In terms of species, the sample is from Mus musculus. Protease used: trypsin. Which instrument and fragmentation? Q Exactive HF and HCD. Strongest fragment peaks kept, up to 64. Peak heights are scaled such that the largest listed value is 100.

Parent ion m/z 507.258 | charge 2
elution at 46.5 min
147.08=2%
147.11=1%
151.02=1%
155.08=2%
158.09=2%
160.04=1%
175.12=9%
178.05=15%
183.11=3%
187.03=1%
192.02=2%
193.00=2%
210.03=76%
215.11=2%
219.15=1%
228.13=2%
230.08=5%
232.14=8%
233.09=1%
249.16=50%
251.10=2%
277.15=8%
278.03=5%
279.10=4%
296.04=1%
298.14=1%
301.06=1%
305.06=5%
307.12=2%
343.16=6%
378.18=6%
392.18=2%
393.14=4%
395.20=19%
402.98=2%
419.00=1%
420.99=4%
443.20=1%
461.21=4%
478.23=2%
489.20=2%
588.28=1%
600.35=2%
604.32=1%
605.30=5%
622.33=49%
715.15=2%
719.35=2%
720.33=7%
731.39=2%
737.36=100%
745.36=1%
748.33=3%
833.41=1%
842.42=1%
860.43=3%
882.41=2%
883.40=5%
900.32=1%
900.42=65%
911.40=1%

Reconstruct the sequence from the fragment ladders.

Precursor: m/z 507.258; charge: 2+; neutral mass: 1012.501 Da.

y ions read from the C-terminal end; the starting point is water plus a proton (19.018):
y1 175.12: +156.10 = R
y2 232.14: +57.02 = G
y3 395.20: +163.06 = Y
y5 622.33: +227.13 = perhaps A + R, or L/I + N, or Q + V (order unknown)
y6 737.36: +115.03 = D
y7 900.42: +163.06 = Y
MH+ minus the last y ion: 113.09 = L/I

Beginning at a proton (1.007), read the b ions from the N-terminus:
b2 277.15: +276.14 = perhaps L/I + Y (order unknown)
b3 392.18: +115.03 = D

Combined: LYD[227.13 Da]YGR. These steps give only the mass of each gap. Mass does not tell L from I, so L stands for either.

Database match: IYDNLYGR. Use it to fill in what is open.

The gap of 227.13 is NL, calculated 227.127.
Peptide mass: 1012.498 Da (calculated).

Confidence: 0.99
Fragment ions:
- 158.09: y1-NH3
- 175.12: y1
- 215.11: y2-NH3
- 228.13: internal-NL
- 230.08: internal-DN
- 232.14: y2
- 249.16: a2
- 251.10: internal-YD-CO
- 277.15: b2
- 279.10: internal-YD
- 343.16: internal-DNL
- 378.18: y3-NH3
- 392.18: b3
- 393.14: internal-YDN
- 395.20: y3
- 489.20: b4-NH3
- 605.30: y5-NH3
- 622.33: y5
- 719.35: y6-H2O
- 720.33: y6-NH3
- 737.36: y6
- 882.41: y7-H2O
- 883.40: y7-NH3
- 900.42: y7